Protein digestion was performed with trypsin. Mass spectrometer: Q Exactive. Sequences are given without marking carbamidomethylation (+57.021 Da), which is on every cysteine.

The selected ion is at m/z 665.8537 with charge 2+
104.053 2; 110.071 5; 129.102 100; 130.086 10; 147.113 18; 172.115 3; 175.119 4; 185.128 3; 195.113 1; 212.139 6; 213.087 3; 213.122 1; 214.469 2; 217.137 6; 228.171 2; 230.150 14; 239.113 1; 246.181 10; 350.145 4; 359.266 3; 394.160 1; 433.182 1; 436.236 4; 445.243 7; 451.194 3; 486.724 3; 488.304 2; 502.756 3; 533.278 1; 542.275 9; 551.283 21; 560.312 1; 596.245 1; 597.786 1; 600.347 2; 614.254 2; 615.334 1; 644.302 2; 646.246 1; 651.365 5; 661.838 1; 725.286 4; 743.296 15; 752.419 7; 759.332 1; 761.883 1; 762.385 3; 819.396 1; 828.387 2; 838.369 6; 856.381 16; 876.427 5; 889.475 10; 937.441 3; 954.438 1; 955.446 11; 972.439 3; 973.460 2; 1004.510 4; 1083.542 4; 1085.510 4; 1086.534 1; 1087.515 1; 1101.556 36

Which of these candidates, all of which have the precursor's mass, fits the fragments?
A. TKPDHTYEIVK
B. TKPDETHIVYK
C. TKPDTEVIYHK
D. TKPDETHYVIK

Pick A, TKPDHTYEIVK.

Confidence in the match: near certain, 99%
Interpreted peaks:
m/z 129.10: y1-H2O
m/z 1101.56: y9
m/z 551.28: y9²⁺
m/z 147.11: y1
m/z 743.30: internal PDHTYE
m/z 230.15: b2
m/z 130.09: y1-NH3
m/z 889.48: y7
m/z 246.18: y2
m/z 542.28: y9-H2O²⁺
m/z 752.42: y6
m/z 445.24: y7²⁺
m/z 212.14: b2-H2O
m/z 651.37: y5
m/z 110.07: immonium H
m/z 1083.54: y9-H2O
m/z 1004.51: y8
m/z 350.15: internal PDH
m/z 436.24: y7-H2O²⁺
m/z 486.72: b8²⁺
m/z 972.44: b8
m/z 213.09: internal PD
m/z 359.27: y3
m/z 451.19: internal PDHT
m/z 502.76: y8²⁺
m/z 614.25: internal PDHTY
m/z 488.30: y4
m/z 228.17: y2-H2O
m/z 213.12: b2-NH3
m/z 239.11: internal HT
m/z 615.33: y10²⁺
m/z 394.16: internal TYE
m/z 954.44: b8-H2O